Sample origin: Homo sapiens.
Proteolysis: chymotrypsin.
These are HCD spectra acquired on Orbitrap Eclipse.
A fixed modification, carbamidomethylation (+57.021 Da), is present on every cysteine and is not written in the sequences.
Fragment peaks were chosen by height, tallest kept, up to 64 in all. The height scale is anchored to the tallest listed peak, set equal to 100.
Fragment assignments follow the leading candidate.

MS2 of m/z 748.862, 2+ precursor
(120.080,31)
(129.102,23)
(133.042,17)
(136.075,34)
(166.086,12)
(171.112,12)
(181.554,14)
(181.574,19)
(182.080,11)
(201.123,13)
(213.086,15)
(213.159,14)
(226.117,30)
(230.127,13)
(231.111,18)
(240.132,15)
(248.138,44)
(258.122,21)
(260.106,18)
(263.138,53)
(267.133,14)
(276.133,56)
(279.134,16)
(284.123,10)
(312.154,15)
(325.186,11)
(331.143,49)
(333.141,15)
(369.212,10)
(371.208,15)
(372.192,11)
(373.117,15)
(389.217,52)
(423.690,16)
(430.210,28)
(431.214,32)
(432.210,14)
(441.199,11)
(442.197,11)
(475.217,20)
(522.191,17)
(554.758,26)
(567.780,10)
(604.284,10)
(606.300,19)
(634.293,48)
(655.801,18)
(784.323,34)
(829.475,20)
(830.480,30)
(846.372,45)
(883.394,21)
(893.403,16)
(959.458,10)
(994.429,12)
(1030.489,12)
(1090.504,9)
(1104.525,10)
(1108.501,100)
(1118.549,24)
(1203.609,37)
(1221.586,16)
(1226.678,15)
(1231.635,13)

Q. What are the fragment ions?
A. 166.086 is y(1) | 263.138 is y(2) | 475.217 is y(4) | 784.323 is y(7) | 883.394 is y(8) | 442.197 is y(8) 2+ | 1108.501 is y(10) | 554.758 is y(10) 2+ | 1221.586 is y(11) | 276.133 is b(2) | 389.217 is b(3) | 994.429 is y(9)-NH3 | 258.122 is b(2)-H2O | 371.208 is b(3)-H2O | 372.192 is b(3)-NH3 | 248.138 is a(2) | 325.186 is PQV internal | 634.293 is PQVN(deam)GH internal | 120.080 is immonium F

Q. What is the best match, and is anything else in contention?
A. QFLPQVN(deam)GHPDPF - 95%

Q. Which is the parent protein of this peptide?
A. Tyrosine-protein phosphatase non-receptor type 9 (PTPN9, P43378), residues 249 to 261.

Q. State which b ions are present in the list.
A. b2 and b3.

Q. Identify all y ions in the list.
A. y1, y2, y4, y7, y8, y10 and y11.